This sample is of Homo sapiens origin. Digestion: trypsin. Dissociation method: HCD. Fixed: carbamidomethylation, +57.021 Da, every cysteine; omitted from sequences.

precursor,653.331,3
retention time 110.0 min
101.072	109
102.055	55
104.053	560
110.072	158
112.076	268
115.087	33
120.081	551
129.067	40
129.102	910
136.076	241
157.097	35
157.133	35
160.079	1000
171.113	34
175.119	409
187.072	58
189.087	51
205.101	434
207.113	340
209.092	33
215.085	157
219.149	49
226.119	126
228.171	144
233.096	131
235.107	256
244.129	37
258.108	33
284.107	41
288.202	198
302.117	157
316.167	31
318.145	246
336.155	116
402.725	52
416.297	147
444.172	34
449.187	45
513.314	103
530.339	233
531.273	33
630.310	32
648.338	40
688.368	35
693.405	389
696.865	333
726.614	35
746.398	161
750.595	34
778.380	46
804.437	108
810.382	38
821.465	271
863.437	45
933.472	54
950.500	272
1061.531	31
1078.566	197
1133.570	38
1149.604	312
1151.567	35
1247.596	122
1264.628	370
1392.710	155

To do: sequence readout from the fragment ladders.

The precursor is at m/z 653.331, its charge is 3+, and its neutral mass is 1956.971 Da.

In the y series, reading runs from the C-terminus and begins at water plus a proton (19.018):
y1 175.119: +156.101 = R
y2 288.202: +113.083 = L/I
y3 416.297: +128.095 = K
y4 530.339: +114.042 = N
y5 693.405: +163.066 = Y
y6 821.465: +128.060 = Q
y7 950.500: +129.035 = E
y8 1078.566: +128.066 = Q
y9 1149.604: +71.038 = A
y10 1264.628: +115.024 = D
y11 1392.710: +128.082 = K
From the final y ion to the full peptide (MH+): 565.27 = an unassigned stretch

Combined: [565.27 Da]KDAQEQYNKLR. These steps give only the mass of each gap. L is written for L/I.

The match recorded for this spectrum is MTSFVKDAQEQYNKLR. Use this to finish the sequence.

565.27 = MTSFV (calculated 565.257)
Total: 1956.973 Da calculated, 1956.971 Da from the precursor.

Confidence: 99%
Annotation: 175.119: y1 +R; 288.202: y2 +L; 416.297: y3 +K; 530.339: y4 +N; 693.405: y5 +Y; 821.465: y6 +Q; 950.500: y7 +E; 1078.566: y8 +Q; 1149.604: y9 +A; 1264.628: y10 +D; 1392.710: y11 +K; 696.865: y11^2; 746.398: y12^2 +V; 863.437: y14^2 +SF; 233.096: b2 +MT; 513.314: y4-NH3; 804.437: y6-NH3; 402.725: y6-NH3^2; 933.472: y7-NH3; 1061.531: y8-NH3; 531.273: y8-NH3^2; 215.085: b2-H2O; 302.117: b3-H2O; 449.187: b4-H2O; 205.101: a2; 187.072: DA internal; 189.087: TS internal; 207.113: SF-CO internal; 228.171: VK internal; 235.107: SF internal; 244.129: KD internal; 258.108: QE internal; 318.145: TSF-H2O internal; 336.155: TSF internal; 444.172: DAQE internal; 101.072: Q immonium; 102.055: E immonium; 104.053: M immonium; 120.081: F immonium; 136.076: Y immonium